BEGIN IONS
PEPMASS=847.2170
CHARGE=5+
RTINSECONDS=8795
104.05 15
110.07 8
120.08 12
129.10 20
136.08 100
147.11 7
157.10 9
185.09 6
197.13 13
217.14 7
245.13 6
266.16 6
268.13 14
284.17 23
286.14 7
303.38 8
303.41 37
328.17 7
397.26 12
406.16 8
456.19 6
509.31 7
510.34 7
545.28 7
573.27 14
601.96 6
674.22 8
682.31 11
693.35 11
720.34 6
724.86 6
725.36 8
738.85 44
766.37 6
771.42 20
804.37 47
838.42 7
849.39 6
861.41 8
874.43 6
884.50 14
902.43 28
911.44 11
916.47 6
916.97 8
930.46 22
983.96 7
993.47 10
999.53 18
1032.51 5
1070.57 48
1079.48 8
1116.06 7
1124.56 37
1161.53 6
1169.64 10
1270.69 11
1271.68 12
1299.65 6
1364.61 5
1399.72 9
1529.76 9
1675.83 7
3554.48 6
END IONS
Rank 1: AKAEEHAHELSC(cam)LMITYPSTMGVFEETVADIC(cam)TLIHK
Confidence in the match: 0.99
Mods: carbamidomethylation on C12 and carbamidomethylation on C32
Formula: C184H291N47O59S4
Error: +9.2 ppm
Explained intensity: 75%
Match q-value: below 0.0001
Protein: Glycine cleavage system P protein (Gldc, Q9VH09)
Location: 659-695
Observed mass: 4231.049 Da
Peak assignments: 136.08 immonium Y | 1070.57 y9 | 804.37 b14(2+) | 738.85 b13(2+) | 1124.56 y20(2+) | 902.43 b16-H2O(2+) | 284.17 y2 | 129.10 y1-H2O | 771.42 y6 | 999.53 y8 | 104.05 immonium M | 573.27 internal-PSTMGV | 884.50 y7 | 268.13 internal-PST-H2O | 120.08 immonium F | 1271.68 y11 M+1 | 397.26 y3 | 1270.69 y11 | 911.44 b16(2+) | 682.31 b12(2+) | 1169.64 y10 | 1399.72 y12 | 157.10 internal-GV | 406.16 internal-FEE | 916.97 y16(2+) M+1 | 110.07 immonium H | 217.14 internal-LM-CO | 983.96 b17-H2O(2+) | 147.11 y1 | 838.42 y14(2+) | 1675.83 y14 | 286.14 internal-PST | 1116.06 y20-NH3(2+) | 510.34 y4 | 874.43 b8 | 266.16 y2-H2O | 720.34 b7-NH3 | 185.09 internal-PS | 916.47 y16(2+) | 245.13 internal-LM | 1032.51 y18(2+)

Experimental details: Sample origin: Drosophila melanogaster. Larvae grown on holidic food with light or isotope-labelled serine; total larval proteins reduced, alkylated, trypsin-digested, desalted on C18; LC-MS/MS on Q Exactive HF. Digest: trypsin. Fragmentation: HCD.